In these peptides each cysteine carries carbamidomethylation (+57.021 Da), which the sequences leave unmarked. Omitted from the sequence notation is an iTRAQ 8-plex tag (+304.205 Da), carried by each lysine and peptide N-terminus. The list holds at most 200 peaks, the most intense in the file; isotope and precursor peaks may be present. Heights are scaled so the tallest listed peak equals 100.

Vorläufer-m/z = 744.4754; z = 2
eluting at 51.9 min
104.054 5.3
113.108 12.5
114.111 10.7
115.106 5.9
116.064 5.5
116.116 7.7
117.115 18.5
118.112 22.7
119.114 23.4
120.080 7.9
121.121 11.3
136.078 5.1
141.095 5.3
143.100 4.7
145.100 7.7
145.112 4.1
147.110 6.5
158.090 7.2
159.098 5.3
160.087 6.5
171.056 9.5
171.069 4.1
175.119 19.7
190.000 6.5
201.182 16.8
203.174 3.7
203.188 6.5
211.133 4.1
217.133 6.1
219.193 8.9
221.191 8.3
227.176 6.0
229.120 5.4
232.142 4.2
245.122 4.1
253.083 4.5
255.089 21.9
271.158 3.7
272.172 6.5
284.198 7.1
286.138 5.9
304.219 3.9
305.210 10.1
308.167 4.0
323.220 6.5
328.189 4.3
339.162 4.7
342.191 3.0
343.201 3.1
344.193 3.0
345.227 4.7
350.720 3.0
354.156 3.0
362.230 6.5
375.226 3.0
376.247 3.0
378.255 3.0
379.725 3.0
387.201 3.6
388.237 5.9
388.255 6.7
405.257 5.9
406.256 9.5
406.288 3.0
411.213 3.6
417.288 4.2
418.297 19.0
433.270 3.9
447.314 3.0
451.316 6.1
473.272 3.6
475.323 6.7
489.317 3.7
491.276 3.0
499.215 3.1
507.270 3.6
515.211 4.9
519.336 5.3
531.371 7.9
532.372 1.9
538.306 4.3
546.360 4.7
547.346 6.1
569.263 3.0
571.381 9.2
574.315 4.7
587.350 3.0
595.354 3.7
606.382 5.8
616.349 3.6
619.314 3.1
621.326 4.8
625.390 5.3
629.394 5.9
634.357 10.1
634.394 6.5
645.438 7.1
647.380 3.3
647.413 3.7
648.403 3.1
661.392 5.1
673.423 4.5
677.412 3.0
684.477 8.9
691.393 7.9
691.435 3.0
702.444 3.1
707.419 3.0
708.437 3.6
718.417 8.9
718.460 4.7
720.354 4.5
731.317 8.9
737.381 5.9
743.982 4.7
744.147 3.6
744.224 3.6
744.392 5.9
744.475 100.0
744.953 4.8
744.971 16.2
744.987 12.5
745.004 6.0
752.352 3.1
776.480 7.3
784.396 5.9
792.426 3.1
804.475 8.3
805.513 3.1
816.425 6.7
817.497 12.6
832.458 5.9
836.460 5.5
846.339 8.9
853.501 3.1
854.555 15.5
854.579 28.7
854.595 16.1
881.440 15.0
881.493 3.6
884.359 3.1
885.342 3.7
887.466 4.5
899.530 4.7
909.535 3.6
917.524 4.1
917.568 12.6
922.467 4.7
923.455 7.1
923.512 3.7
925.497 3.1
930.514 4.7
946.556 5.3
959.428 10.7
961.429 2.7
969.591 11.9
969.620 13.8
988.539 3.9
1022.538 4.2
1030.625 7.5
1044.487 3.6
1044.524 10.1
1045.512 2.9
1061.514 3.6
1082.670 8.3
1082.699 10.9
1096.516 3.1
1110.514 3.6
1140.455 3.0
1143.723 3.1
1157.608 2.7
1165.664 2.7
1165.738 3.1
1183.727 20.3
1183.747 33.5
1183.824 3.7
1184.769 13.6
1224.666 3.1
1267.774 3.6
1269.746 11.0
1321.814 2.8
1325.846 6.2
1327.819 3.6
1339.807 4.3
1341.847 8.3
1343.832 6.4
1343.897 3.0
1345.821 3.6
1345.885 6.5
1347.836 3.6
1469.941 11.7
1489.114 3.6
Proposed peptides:
1) TIDGILLLIGR 0.99
Modified residues: only the fixed ones | Calculated monoisotopic mass: 1486.9390 Da | Precursor mass error: -1.8 ppm | Explained intensity: 30% | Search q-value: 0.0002 | Protein match: Cullin-4A (Cul4a, Q3TCH7) | Taxon: Mus musculus | Order not fixed by the main ion series: none
Ions assigned: tag reporter 113.11, tag reporter 114.11, tag reporter 115.11, tag reporter 116.12, tag reporter 117.12, tag reporter 118.11, tag reporter 119.11, tag reporter 121.12, y1-NH3 158.09, y1 175.12, y2 232.14, whole tag 305.21, y3 345.23, b1 406.26, b2 519.34, a3 606.38, y6 684.48, b4 691.39, p^2 744.48, p^2 M+1 744.97, a5 776.48, b5 804.48, y8 854.58, b6 917.57, y9 969.62, b7 1030.63, y10 1082.70, b8 1143.72

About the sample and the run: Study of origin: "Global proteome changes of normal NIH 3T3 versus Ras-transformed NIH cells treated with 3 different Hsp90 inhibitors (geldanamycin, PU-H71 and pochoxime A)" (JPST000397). Sample: Mus musculus. Experimental condition: material: cultured fibroblast cells; time: 24 h treatment; medium: DMEM with 10% fetal bovine serum; mixed in run: normal NIH-3T3 and Ras-transformed NIH-3T3 cells treated with vehicle (DMSO), geldanamycin, PU-H71 or pochoxime A. The enzyme used for digestion was trypsin. What were the spectra measured on? TripleTOF 5600.